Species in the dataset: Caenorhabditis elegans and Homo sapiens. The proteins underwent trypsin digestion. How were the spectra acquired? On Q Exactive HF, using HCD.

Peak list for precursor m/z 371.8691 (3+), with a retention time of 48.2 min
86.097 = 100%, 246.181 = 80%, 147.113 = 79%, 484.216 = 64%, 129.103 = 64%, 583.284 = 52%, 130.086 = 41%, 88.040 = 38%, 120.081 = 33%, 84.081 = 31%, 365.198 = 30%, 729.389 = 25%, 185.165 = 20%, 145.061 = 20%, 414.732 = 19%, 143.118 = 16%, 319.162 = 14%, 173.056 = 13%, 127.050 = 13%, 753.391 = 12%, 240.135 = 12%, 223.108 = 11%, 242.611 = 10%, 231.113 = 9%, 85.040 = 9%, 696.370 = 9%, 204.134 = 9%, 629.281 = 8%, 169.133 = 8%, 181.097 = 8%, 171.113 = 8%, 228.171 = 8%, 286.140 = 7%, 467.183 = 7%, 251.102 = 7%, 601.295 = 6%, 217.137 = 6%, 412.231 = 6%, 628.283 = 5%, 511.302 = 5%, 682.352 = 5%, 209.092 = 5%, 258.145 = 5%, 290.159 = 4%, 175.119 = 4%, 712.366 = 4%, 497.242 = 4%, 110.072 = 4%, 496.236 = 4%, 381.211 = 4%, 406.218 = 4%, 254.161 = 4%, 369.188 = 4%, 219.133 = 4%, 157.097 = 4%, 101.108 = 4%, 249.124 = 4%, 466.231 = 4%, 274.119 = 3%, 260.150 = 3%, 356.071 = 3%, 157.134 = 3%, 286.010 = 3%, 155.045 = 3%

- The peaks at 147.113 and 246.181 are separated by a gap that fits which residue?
  A difference of 99.068 is observed; it matches valine (V), residue mass 99.068.

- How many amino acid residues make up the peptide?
  10 residues.

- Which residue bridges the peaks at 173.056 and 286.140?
  That is a gap of 113.084, so it matches leucine or isoleucine (L/I) (residue mass 113.084).

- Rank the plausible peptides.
  DGLVPRDDVK
Estimated probability: 0.99

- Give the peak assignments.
  84.08: Imm-K-NH3
86.10: Imm-L/I
88.04: a1
101.11: Imm-K
129.10: y1-H2O
130.09: y1-NH3
143.12: internal GL-CO
145.06: a2
147.11: y1
155.05: b2-H2O
171.11: internal GL
173.06: b2
228.17: y2-H2O
246.18: y2
254.16: internal PR
258.15: a3
286.14: b3
365.20: y6²⁺
369.19: internal PRD
406.22: y7-NH3²⁺
414.73: y7²⁺
484.22: internal PRDD
583.28: internal PRDDV
712.37: y6-NH3
729.39: y6
753.39: b7

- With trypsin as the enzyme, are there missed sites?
  1; cleavage was missed after R6.